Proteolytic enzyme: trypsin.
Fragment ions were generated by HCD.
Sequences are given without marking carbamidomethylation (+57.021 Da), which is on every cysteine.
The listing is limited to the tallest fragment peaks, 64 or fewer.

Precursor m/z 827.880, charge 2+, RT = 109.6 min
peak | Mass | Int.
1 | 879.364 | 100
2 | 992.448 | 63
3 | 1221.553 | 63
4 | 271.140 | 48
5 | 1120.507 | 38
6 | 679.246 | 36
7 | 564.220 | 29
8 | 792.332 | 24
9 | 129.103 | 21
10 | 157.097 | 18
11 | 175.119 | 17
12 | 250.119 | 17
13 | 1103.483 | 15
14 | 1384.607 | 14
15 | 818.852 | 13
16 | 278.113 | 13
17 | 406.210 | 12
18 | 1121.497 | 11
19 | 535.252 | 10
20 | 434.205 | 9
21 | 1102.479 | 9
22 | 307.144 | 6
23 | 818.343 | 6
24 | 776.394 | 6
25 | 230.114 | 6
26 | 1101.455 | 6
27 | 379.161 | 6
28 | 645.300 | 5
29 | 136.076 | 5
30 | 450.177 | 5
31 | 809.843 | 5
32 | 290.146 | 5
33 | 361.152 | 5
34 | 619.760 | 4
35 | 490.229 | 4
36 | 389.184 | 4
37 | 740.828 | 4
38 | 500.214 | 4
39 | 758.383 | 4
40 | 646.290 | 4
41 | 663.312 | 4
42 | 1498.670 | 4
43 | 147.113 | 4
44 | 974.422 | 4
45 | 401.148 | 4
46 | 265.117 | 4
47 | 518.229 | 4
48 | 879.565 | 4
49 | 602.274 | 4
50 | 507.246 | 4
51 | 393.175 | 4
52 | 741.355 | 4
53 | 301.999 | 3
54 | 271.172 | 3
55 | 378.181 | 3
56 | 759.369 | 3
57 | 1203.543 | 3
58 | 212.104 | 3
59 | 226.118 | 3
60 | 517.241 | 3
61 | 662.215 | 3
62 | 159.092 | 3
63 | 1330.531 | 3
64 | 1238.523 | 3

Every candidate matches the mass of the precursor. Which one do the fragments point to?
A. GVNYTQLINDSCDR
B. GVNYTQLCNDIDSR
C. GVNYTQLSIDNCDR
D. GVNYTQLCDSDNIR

It's C: GVNYTQLSIDNCDR. Matched b and y ions per candidate: 15 for A, 13 for B, 18 for C and 13 for D.

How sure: confident, 99%
Interpreted peaks: 129.10 [a2], 136.08 [imm. Y], 157.10 [b2], 175.12 [y1], 212.10 [internal-TQ-H2O], 230.11 [internal-TQ], 250.12 [internal-NY-CO], 265.12 [internal-YT], 271.14 [b3], 278.11 [internal-NY], 290.15 [y2], 361.15 [internal-NYT-H2O], 379.16 [internal-NYT], 393.18 [internal-YTQ], 406.21 [a4], 434.21 [b4], 450.18 [y3], 517.24 [b5-H2O], 518.23 [b5-NH3], 535.25 [b5], 564.22 [y4], 602.27 [y10-H2O 2+], 645.30 [b6-H2O], 646.29 [b6-NH3], 662.22 [y5-NH3], 663.31 [b6], 679.25 [y5], 740.83 [y12-H2O 2+], 758.38 [b7-H2O], 759.37 [b7-NH3], 776.39 [b7], 792.33 [y6], 879.36 [y7], 992.45 [y8], 1103.48 [y9-NH3], 1120.51 [y9], 1203.54 [y10-H2O], 1221.55 [y10], 1384.61 [y11], 1498.67 [y12]